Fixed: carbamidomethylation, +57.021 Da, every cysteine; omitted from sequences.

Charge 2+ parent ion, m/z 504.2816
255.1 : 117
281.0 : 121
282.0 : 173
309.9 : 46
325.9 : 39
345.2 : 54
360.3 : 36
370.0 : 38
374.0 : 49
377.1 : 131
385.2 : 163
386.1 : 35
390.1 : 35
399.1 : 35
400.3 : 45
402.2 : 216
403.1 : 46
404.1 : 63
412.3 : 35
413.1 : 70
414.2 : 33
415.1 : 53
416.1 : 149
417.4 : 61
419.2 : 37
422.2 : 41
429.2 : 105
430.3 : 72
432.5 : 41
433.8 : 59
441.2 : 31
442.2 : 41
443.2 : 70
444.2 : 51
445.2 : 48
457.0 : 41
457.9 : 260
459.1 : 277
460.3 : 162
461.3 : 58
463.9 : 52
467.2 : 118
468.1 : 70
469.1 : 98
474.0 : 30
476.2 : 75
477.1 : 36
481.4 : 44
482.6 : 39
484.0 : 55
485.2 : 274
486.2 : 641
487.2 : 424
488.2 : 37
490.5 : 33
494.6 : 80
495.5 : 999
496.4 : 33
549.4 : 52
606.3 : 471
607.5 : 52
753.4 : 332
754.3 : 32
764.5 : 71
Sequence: [Formyl]-ILFFNTPK, highly likely
PTMs: formylation on the N-terminus | From protein: 26S proteasome non-ATPase regulatory subunit 8 (PSMD8, P48556) | Species: Homo sapiens | Observed mass: 1006.549 Da | Residues whose order the peaks leave open: I1-L2, T6-K8
Marked peaks: 255.1: b2, 345.2: y3, 377.1: y6(2+), 385.2: b3-NH3, 386.1: b3-NH3 M+1, 402.2: b3, 403.1: b3 M+1, 441.2: y4-H2O, 442.2: y4-NH3, 459.1: y4, 495.5: parent-H2O(2+), 606.3: y5, 753.4: y6, 754.3: y6 M+1

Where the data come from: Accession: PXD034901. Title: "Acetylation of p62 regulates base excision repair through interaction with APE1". The sample comes from Homo sapiens. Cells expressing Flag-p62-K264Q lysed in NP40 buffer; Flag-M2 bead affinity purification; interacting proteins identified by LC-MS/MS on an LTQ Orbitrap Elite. The sample: material: cells; genotype: Flag-p62 K264Q (acetylation-mimic) expression; treatment: pull-down bait Flag-p62-K264Q; extract: Flag-M2 affinity purification. Cleaved with trypsin. Data were collected with CID fragmentation on LTQ Orbitrap Elite. Expect fragment mass errors of up to 0.5 m/z.